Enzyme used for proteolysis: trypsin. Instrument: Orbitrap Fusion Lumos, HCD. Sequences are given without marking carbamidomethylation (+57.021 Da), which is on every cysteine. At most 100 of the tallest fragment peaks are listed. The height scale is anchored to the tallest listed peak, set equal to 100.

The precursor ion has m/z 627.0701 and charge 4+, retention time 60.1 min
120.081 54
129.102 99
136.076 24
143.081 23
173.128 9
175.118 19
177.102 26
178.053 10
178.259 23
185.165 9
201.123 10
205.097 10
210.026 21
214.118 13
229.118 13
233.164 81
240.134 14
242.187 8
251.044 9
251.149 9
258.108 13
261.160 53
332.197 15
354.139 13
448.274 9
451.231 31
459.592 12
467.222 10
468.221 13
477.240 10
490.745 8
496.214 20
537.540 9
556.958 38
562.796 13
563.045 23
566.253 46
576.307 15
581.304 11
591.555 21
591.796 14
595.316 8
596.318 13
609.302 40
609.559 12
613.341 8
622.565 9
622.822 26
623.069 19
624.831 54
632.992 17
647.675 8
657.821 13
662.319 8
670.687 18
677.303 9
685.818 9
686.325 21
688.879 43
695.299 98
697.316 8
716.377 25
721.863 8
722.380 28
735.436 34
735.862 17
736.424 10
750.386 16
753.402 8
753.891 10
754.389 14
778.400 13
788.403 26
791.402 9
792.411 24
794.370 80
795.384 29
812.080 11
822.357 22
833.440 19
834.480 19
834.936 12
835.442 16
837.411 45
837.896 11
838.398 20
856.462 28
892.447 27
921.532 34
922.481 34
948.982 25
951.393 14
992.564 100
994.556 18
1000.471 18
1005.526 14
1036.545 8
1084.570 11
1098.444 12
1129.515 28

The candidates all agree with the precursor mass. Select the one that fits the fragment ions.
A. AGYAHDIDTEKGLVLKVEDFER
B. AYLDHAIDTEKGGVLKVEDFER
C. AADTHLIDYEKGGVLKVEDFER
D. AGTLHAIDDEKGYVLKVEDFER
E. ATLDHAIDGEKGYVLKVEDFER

Option C: AADTHLIDYEKGGVLKVEDFER.

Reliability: secure, 99%
Fragment assignments: 120.081 = imm. F, 136.076 = imm. Y, 143.081 = b(2), 175.118 = y(1), 201.123 = int(ID-CO), 214.118 = int(GGV), 229.118 = int(ID), 242.187 = int(LK), 251.149 = int(HL), 258.108 = b(3), 354.139 = int(DTH), 451.231 = y(3), 459.592 = y(12)³⁺, 467.222 = int(DTHL), 468.221 = a(5), 496.214 = b(5), 556.958 = y(14)³⁺, 562.796 = y(19)⁴⁺, 563.045 = y(19)⁴⁺ isotope, 566.253 = y(4), 581.304 = a(6), 591.555 = y(20)⁴⁺, 596.318 = y(10)²⁺, 609.302 = b(6), 622.565 = parent-H2O⁴⁺, 622.822 = parent-NH3⁴⁺, 623.069 = parent-NH3⁴⁺ isotope, 624.831 = y(11)²⁺, 632.992 = y(16)³⁺, 657.821 = b(12)²⁺, 670.687 = y(17)³⁺, 686.325 = b(13)²⁺, 688.879 = y(12)²⁺, 695.299 = y(5), 716.377 = y(18)³⁺, 722.380 = b(7), 735.862 = b(14)²⁺, 753.402 = y(13)²⁺, 788.403 = y(20)³⁺, 792.411 = b(15)²⁺, 794.370 = y(6), 812.080 = y(21)³⁺, 834.936 = y(14)²⁺, 835.442 = y(14)²⁺ isotope, 837.411 = b(8), 856.462 = b(16)²⁺, 892.447 = y(15)²⁺, 948.982 = y(16)²⁺, 1000.471 = b(9), 1005.526 = y(17)²⁺, 1129.515 = b(10)